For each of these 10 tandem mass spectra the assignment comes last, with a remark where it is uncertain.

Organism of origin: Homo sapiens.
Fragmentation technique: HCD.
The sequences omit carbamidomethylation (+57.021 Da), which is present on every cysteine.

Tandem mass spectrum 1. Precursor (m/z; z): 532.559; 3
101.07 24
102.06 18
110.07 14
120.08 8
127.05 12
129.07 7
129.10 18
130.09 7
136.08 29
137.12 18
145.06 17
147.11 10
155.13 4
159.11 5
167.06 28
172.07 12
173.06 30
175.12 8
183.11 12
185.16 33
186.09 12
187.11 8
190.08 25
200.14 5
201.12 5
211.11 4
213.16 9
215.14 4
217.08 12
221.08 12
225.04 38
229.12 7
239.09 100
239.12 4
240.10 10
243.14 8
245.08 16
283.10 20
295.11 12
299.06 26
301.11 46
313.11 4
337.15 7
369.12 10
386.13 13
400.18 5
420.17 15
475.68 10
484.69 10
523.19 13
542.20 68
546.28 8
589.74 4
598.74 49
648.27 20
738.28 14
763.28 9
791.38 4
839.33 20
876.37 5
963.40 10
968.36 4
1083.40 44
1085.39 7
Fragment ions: y3 386.13; y4 523.19; y6 738.28; y7 839.33; y7^2+ 420.17; y8 968.36; y8^2+ 484.69; y9 1083.40; y9^2+ 542.20; y10^2+ 598.74; y11^2+ 648.27; b2 173.06; b3 301.11; b4 400.18; y8-18^2+ 475.68; y10-18^2+ 589.74; b3-18 283.10; a2 145.06; imm. Q 101.07; imm. E 102.06; imm. H 110.07
Best candidate: DGQVIN[Deamidated]ETSQHHDD
Probability: 99%
Molecular formula: C63H94N20O29 | Calculated mass: 1594.6496 Da | Protein: Vimentin (VIM, P08670)

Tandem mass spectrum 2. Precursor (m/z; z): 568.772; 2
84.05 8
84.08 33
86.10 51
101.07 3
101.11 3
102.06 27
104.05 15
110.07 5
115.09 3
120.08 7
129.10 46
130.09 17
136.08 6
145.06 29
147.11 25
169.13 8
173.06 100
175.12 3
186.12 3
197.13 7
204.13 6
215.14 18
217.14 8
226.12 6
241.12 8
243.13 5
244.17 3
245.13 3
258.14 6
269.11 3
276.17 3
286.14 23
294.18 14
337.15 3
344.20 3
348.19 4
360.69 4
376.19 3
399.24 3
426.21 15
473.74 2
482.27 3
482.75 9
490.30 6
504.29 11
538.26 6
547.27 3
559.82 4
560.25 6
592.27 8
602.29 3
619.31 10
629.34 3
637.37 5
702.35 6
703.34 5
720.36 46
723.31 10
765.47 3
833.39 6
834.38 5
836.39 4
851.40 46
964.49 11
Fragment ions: y1 147.11; y2 204.13; y4 348.19; y5 504.29; y6 619.31; y7 720.36; y7^2+ 360.69; y8 851.40; y8^2+ 426.21; y9 964.49; y9^2+ 482.75; b1 173.06; b2 286.14; y1-18 129.10; y1-17 130.09; y2-18 186.12; y6-17 602.29; y7-18 702.35; y7-17 703.34; y8-18 833.39; y8-17 834.38; y9-18^2+ 473.74; a1 145.06; a2 258.14; internal IM-28 217.14; internal IM 245.13; imm. E-18 84.05; imm. K-17 84.08; imm. L/I 86.10; imm. K 101.11; imm. E 102.06; imm. M 104.05
Best candidate: [Carbamyl]-EIMTDRGSGK
Probability: 99%
Molecular formula: C44H77N15O18S | Calculated mass: 1135.5292 Da

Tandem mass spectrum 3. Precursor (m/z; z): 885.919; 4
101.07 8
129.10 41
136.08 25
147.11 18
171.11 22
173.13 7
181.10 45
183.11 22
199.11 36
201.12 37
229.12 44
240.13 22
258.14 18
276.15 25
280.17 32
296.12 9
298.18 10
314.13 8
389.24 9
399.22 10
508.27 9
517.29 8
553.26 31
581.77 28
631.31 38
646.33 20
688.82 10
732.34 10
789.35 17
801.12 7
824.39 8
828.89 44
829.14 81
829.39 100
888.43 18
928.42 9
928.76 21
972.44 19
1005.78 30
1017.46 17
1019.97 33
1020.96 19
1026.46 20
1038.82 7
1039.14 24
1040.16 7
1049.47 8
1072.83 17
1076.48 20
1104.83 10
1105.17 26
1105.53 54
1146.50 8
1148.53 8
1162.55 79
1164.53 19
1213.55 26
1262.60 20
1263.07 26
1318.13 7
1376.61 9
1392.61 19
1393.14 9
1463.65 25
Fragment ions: y3 389.24; y9 1105.53; y10 1162.55; y11^2+ 631.31; y13^2+ 732.34; y18^2+ 1019.97; y20^2+ 1148.53; y22^2+ 1262.60; y24^3+ 928.42; y26^3+ 1005.78; y27^3+ 1038.82; y29^3+ 1104.83; y29^4+ 828.89; b2 229.12; b9 1017.46; y23-17^2+ 1318.13; b5-18 508.27; a2 201.12; a3 298.18; imm. Q 101.07; imm. Y 136.08; y29^4+ isotope 829.14; y29^4+ 2nd isotope 829.39; y24^3+ isotope 928.76; y27^3+ isotope 1039.14; y29^3+ isotope 1105.17
Best candidate: IDPTVTMMQVEEKPDVTYSDVGGCKEQ[Deamidated]IEKL
Probability: 60%
Other contenders: another sequence or form, probability 40%

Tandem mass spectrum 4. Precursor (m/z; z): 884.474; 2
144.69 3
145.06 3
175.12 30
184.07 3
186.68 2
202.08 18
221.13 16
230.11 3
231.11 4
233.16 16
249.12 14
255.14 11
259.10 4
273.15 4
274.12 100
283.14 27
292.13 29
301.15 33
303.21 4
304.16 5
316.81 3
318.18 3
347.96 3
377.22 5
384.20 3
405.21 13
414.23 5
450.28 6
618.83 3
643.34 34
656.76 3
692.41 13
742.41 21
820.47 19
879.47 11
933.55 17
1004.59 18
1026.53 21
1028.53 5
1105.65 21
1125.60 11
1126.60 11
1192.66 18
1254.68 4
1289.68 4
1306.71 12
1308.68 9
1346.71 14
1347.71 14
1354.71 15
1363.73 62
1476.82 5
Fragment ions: y1 175.12; y2 303.21; y3 450.28; y5 692.41; y6 820.47; y7 933.55; y8 1004.59; y9 1105.65; y10 1192.66; y11 1306.71; y12 1363.73; y13 1476.82; b1 145.06; b2 292.13; b3 405.21; y11-17 1289.68; y12-17 1346.71; b2-18 274.12; a3 377.22; internal NS-18 184.07; internal NS 202.08; internal GNS 259.10; internal FIG 318.18; internal TAIQ 414.23; y12-17 isotope 1347.71
Best candidate: [Carbamyl]-TFIGNSTAIQELFKR
Probability: 99%
Molecular formula: C79H126N22O24 | Calculated mass: 1766.9315 Da

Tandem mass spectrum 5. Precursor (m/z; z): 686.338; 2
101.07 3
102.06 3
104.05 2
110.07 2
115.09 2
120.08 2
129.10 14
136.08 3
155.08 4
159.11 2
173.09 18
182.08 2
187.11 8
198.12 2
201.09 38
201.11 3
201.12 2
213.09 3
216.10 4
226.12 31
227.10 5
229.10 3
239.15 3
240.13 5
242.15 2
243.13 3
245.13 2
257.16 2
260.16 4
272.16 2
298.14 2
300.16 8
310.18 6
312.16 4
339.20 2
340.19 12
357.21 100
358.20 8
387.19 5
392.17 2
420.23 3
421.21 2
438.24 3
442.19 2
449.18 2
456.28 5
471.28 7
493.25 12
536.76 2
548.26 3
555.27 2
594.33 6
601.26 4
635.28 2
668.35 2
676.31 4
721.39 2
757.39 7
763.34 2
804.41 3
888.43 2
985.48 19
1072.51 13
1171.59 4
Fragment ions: y1 182.08; y2 310.18; y3 438.24; y5 594.33; y6 757.39; y7 888.43; y8 985.48; y8^2+ 493.25; y9 1072.51; y9^2+ 536.76; y10 1171.59; b2 201.09; b3 300.16; b4 387.19; y3-18 420.23; y3-17 421.21; a2 173.09; a3 272.16; internal PMY 392.17; internal PMYG 449.18; internal PMYGV 548.26; internal PMYGVQ 676.31; imm. Q 101.07; imm. E 102.06; imm. M 104.05; imm. Y 136.08
Best candidate: AEVSPMYGVQKY
Probability: 99%
Molecular formula: C62H94N14O19S | Calculated mass: 1370.6540 Da | Protein: Growth hormone-inducible transmembrane protein (GHITM, Q9H3K2)

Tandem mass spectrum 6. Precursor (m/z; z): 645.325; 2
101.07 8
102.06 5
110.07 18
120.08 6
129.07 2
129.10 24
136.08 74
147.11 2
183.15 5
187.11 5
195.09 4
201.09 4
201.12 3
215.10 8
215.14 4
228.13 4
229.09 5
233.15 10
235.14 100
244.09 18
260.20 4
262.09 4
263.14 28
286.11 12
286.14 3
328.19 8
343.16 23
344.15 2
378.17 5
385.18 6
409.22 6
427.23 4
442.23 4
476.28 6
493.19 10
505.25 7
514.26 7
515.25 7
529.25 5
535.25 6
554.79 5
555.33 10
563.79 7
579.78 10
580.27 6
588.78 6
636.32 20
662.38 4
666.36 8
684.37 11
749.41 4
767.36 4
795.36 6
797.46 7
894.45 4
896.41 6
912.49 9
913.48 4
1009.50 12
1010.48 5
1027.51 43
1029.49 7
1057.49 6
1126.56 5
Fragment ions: y2 233.15; y4 427.23; y5 555.33; y6 684.37; y7 797.46; y8 912.49; y9 1027.51; y9^2+ 514.26; y10 1126.56; y10^2+ 563.79; b2 263.14; b3 378.17; b4 493.19; b9 1057.49; b9^2+ 529.25; b10^2+ 579.78; y2-18 215.14; y4-18 409.22; y6-18 666.36; y8-18 894.45; y9-18 1009.50; y9-17 1010.48; y9-18^2+ 505.25; y10-18^2+ 554.79; a2 235.14; prec-18^2+ 636.32; internal VD-28 187.11; internal GH 195.09; internal VD 215.10; internal DDI 344.15; imm. E 102.06; imm. H 110.07; imm. Y 136.08
Best candidate: YVDDIEKGHTL
Probability: 99%
Molecular formula: C57H88N14O20 | Calculated mass: 1288.6299 Da | Protein: KN motif and ankyrin repeat domain-containing protein 2 (KANK2, Q63ZY3)

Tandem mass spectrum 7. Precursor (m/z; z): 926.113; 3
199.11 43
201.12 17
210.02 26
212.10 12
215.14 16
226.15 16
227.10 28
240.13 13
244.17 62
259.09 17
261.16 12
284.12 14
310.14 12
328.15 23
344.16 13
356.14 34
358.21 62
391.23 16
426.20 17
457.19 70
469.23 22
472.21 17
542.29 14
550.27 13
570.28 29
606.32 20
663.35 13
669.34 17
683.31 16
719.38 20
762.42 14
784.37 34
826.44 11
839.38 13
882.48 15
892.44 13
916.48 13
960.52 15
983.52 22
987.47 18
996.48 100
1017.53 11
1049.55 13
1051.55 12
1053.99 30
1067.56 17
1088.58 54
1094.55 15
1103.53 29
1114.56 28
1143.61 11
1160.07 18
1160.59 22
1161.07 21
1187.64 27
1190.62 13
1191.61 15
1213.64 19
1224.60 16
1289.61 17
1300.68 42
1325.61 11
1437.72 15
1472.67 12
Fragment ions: y2 244.17; y3 391.23; y5 606.32; y7 882.48; y8 983.52; y9 1114.56; y10 1213.64; y12 1437.72; y17^2+ 996.48; y18^2+ 1053.99; y19^2+ 1103.53; y20^2+ 1160.07; y21^2+ 1224.60; b2 199.11; b3 328.15; b4 457.19; b5 570.28; b6 669.34; b7 784.37; b10 1094.55; y2-18 226.15; y17-18^2+ 987.47; b3-18 310.14; internal LS 201.12; internal PN 212.10; internal PE 227.10; internal EE 259.09; internal PEE 356.14; internal VDPN 426.20; internal PEEI 469.23
Best candidate: TPEEIVDPNVDEHSVMTYLSQFPK as its M+1 isotope
Probability: 90%
Molecular formula: C123H187N29O42S | Calculated mass: 2774.3109 Da | Protein: Filamin-A (FLNA, P21333)

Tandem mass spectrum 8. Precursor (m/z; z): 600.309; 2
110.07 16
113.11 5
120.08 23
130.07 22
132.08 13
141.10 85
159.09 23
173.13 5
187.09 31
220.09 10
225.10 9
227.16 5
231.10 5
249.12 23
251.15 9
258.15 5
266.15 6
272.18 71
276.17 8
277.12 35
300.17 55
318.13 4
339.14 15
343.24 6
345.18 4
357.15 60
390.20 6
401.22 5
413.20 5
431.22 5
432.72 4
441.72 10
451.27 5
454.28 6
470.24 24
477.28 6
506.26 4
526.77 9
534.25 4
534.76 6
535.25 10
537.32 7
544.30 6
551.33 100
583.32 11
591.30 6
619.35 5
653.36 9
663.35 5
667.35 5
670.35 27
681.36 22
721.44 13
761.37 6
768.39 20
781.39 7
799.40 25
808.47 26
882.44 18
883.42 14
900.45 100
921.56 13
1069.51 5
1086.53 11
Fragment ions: y2 220.09; y3 357.15; y4 470.24; y5 583.32; y6 670.35; y7 799.40; y8 900.45; y9 1086.53; b2 300.17; b3 401.22; y3-18 339.14; y7-18 781.39; y8-18 882.44; y8-17 883.42; y8-18^2+ 441.72; y9-18^2+ 534.76; y9-17^2+ 535.25; a2 272.18; prec-18^2+ 591.30; internal HS 225.10; internal TE 231.10; internal LH 251.15; internal TES 318.13; internal TESL 431.22; internal SLLH 451.27; imm. H 110.07; imm. W 159.09
Best candidate: LWTESLLHSN
Probability: 99%
Molecular formula: C54H82N14O17 | Calculated mass: 1198.5982 Da | Protein: Little elongation complex subunit 2 (ICE2, Q659A1)

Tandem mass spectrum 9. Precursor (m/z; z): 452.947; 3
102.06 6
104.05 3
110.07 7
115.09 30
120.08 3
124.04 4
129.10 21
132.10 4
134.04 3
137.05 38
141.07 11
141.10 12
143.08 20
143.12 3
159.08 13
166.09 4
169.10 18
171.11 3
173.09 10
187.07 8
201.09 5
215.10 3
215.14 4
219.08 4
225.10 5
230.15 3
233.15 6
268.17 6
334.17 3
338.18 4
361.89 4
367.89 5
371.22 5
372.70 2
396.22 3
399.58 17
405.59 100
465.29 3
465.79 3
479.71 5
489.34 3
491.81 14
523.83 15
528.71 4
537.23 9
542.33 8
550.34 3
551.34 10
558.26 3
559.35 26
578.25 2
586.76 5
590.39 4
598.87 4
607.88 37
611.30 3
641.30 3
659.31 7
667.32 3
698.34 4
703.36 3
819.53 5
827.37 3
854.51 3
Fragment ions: y1 132.10; y2 233.15; y4 489.34; y5 590.39; y7 819.53; y9^2+ 523.83; y10^2+ 559.35; y11^2+ 607.88; y11^3+ 405.59; b2 143.08; y2-18 215.14; y8-18^2+ 465.29; y8-17^2+ 465.79; y10-18^2+ 550.34; y11-18^2+ 598.87; a2 115.09; internal PAV 268.17; internal PAVQ 396.22
Best candidate: AAPAVQTKTKKTL
Probability: 99%
Molecular formula: C60H109N17O18 | Calculated mass: 1355.8136 Da | Protein: Trifunctional enzyme subunit beta, mitochondrial (HADHB, P55084)

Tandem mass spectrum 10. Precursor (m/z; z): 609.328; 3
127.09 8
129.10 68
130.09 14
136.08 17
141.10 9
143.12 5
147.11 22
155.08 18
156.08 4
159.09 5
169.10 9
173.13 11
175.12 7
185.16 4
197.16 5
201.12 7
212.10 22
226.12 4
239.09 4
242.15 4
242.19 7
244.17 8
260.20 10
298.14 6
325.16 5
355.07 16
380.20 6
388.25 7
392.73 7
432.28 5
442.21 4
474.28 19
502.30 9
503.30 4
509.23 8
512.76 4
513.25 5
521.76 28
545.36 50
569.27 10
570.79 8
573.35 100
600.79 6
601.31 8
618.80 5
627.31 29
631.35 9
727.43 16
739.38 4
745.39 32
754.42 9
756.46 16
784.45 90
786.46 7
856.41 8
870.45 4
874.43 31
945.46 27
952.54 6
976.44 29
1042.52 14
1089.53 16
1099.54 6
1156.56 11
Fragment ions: y1 147.11; y2 260.20; y4 388.25; y5 502.30; y6 631.35; y7 745.39; y8 874.43; y9 945.46; y10 1042.52; y10^2+ 521.76; y11 1099.54; y12 1156.56; y13^2+ 627.31; b4 474.28; b5 573.35; b7 727.43; b8 784.45; b8^2+ 392.73; b10 952.54; y1-18 129.10; y1-17 130.09; y2-18 242.19; y8-18 856.41; y10-18^2+ 512.76; y10-17^2+ 513.25; y13-17^2+ 618.80; b2-17^2+ 127.09; a5 545.36; a8 756.46; internal PA-28 141.10; internal PG 155.08; internal PA 169.10; internal PGG 212.10; internal GPA 226.12; internal GAL 242.15; internal PAE 298.14; internal PGGPA 380.20; internal PGGPAE 509.23
Best candidate: RLFGVPGGPAENENGALK
Probability: 99%
Molecular formula: C80H128N24O25 | Calculated mass: 1824.9482 Da | Protein: AP-4 complex accessory subunit RUSC1 (RUSC1, Q9BVN2)